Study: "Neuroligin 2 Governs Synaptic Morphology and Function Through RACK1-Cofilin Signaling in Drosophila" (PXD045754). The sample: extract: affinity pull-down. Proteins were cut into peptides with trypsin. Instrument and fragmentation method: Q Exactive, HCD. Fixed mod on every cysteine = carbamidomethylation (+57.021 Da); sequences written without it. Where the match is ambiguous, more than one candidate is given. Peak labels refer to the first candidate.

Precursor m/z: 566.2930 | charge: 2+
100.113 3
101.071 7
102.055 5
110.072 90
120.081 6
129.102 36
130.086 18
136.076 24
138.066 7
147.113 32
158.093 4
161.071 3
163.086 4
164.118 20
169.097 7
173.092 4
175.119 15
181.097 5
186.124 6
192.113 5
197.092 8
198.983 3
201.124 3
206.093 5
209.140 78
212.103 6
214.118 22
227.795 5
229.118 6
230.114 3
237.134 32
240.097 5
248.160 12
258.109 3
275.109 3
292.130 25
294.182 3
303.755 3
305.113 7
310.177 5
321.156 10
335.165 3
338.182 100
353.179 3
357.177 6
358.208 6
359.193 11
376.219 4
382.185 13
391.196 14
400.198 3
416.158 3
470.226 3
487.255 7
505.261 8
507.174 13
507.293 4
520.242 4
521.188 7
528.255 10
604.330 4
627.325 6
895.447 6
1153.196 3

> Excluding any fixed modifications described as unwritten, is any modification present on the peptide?
No, nothing to report.

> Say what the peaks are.
- H immonium, 110.072
- a2, 209.140
- y1-H2O, 129.102
- b2, 237.134
- y1, 147.113
- int(YQ), 292.130
- Y immonium, 136.076
- y1-NH3, 130.086
- int(VYQ), 391.196
- b3-H2O, 382.185
- y2, 248.160
- y3-NH3, 359.193
- b4, 528.255
- y4, 505.261
- Q immonium, 101.071
- y4-H2O, 487.255
- y3-H2O, 358.208
- y7, 895.447
- int(QT-H2O), 212.103
- b5, 627.325
- int(VE), 229.118
- int(QVE), 357.177
- E immonium, 102.055
- int(EQ-H2O), 240.097
- y5, 604.330
- y3, 376.219
- int(YQVE), 520.242
- b3, 400.198
- int(EQ), 258.109
- int(QT), 230.114
- int(VE-CO), 201.124

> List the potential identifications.
HVYQVEQTK
Confidence: 0.99

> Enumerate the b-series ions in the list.
b2, b3, b4 and b5.